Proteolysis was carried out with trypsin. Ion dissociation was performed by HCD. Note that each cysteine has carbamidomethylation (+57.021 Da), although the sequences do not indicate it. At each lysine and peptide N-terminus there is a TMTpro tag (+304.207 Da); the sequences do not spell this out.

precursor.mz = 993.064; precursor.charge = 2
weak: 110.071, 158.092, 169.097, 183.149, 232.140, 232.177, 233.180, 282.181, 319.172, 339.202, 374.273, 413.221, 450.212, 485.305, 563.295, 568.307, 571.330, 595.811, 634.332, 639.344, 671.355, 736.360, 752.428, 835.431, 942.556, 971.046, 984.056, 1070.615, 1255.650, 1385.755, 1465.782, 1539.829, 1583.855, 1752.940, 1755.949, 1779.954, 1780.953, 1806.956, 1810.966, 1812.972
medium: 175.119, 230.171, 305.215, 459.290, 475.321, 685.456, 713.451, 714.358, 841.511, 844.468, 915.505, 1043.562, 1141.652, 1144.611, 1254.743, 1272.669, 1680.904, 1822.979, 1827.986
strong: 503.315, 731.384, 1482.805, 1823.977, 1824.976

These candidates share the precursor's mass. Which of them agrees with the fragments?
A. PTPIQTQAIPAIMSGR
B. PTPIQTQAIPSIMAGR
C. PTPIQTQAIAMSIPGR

A, i.e. PTPIQTQAIPAIMSGR.

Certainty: very high
Fragment assignments: y1-NH3 (158.092), int. PA (169.097), y1 (175.119), y2 (232.140), int. AIP (282.181), whole tag (305.215), y3 (319.172), int. PIQ (339.202), a1 (374.273), int. PAIM (413.221), y4 (450.212), a2 (475.321), b2-H2O (485.305), b2 (503.315), y5 (563.295), int. PIQTQ (568.307), y6 (634.332), int. PIQTQA (639.344), a4 (685.456), b4 (713.451), y7-NH3 (714.358), y7 (731.384), b5 (841.511), y8 (844.468), y9 (915.505), b6 (942.556), precursor-H2O^2 (984.056), y10 (1043.562), b7 (1070.615), b8 (1141.652), y11 (1144.611), b9 (1254.743), y12-NH3 (1255.650), y12 (1272.669), y13 (1385.755), y14-NH3 (1465.782), y14 (1482.805), y15 (1583.855)